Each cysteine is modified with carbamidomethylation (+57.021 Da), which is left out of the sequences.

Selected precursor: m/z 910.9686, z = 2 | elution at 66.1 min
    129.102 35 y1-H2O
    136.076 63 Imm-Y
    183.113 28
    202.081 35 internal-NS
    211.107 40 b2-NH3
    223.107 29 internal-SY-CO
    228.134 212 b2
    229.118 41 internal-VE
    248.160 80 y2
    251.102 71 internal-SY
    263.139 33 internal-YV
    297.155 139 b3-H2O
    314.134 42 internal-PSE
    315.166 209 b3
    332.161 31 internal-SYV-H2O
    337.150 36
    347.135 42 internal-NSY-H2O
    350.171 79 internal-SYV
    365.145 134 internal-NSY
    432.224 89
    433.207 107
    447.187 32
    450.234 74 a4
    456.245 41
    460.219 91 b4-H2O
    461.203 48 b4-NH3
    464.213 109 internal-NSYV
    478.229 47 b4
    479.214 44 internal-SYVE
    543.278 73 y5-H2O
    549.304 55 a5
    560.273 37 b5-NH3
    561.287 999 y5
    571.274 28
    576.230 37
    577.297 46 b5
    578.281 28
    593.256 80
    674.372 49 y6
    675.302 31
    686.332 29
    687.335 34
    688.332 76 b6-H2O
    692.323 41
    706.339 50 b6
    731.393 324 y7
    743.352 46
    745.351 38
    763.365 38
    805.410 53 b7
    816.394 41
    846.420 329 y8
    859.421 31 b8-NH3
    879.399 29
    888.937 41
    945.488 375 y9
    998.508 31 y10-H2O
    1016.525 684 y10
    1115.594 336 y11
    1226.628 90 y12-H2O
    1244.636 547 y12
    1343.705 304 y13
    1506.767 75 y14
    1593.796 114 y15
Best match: INSYVEVAVDGLPSETK, probability 99%
Mods: none
Mass error: +1.3 ppm
Protein match: NEDD4-like E3 ubiquitin-protein ligase WWP2 (WWP2, O00308)
Protein's organism: Homo sapiens
Measured neutral mass: 1819.923 Da
Order taken from the database: I1-N2, P13-E15, T16-K17

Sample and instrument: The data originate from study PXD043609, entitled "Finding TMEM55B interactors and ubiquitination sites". The sample originates from Homo sapiens. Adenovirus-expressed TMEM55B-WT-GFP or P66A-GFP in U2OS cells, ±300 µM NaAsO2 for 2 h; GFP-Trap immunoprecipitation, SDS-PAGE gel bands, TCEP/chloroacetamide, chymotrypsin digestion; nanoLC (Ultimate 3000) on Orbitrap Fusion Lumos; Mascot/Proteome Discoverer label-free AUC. Sample details: strain: U2OS; material: cells; genotype: overexpression of TMEM55B-GFP; extract: GFP immunoprecipitation, gel bands. Spectra were recorded on Orbitrap Fusion Lumos using HCD fragmentation.